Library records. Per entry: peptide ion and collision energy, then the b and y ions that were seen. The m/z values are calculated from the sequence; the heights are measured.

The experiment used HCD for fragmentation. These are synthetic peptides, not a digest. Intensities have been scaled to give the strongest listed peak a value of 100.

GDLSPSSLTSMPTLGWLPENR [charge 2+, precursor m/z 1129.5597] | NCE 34
175.12 32 y_1
286.14 11 b_3
289.16 16 y_2
373.17 15 b_4
515.26 55 y_4
628.34 20 y_5
814.42 10 y_6
871.44 19 y_7
1182.63 100 y_10
1313.67 17 y_11
1400.70 26 y_12
1501.75 26 y_13
1614.83 14 y_14
1885.95 9 y_17

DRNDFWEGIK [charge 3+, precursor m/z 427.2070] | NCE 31
147.11 41 y_1
193.59 1 b_3(2+)
223.63 1 y_4(2+)
251.11 7 b_4(2+)
260.20 9 y_2
272.14 6 b_2
316.67 2 y_5(2+)
317.22 35 y_3
386.18 14 b_3
390.21 1 y_6(2+)
446.26 43 y_4
501.21 100 b_4
582.79 1 y_9(2+)
632.34 63 y_5
648.27 48 b_5
779.41 4 y_6
834.35 10 b_6
963.40 1 b_7
1020.42 4 b_8

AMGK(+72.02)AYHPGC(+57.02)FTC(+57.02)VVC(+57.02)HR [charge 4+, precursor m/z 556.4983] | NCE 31
156.59 1 y_2(2+)
175.12 100 y_1
203.08 21 b_2
311.15 1 y_7(3+)
312.18 6 y_2
329.16 2 b_9(3+)
360.17 5 y_8(3+)
460.22 8 b_4
472.21 5 y_3
531.26 3 b_5
619.77 2 y_9(2+)
646.78 1 b_11(2+)
655.30 3 y_15(3+)
777.32 2 b_13(2+)
831.38 3 b_7
846.86 1 y_13(2+)
1010.95 2 y_16(2+)

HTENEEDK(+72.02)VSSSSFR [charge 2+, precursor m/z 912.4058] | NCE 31
175.12 86 y_1
239.11 100 b_2
322.19 3 y_2
368.16 10 b_3
409.22 17 y_3
482.20 13 b_4
496.25 5 y_4
611.24 24 b_5
670.32 71 y_6
708.30 6 b_12(2+)
769.38 15 y_7
855.31 11 b_7
969.50 17 y_8
1055.43 10 b_8
1084.53 6 y_9
1154.50 15 b_9
1213.57 13 y_10
1241.53 2 b_10
1342.61 10 y_11
1456.66 9 y_12
1585.70 4 y_13
1649.69 5 b_14
1686.75 3 y_14

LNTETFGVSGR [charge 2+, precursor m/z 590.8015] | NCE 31
175.12 42 y_1
228.13 27 b_2
232.14 3 y_2
319.17 15 y_3
362.19 3 y_7(2+)
418.24 3 y_4
475.26 37 y_5
534.26 10 y_10(2+)
622.33 12 y_6
723.38 27 y_7
852.42 100 y_8
953.47 18 y_9
1006.48 2 b_10
1067.51 8 y_10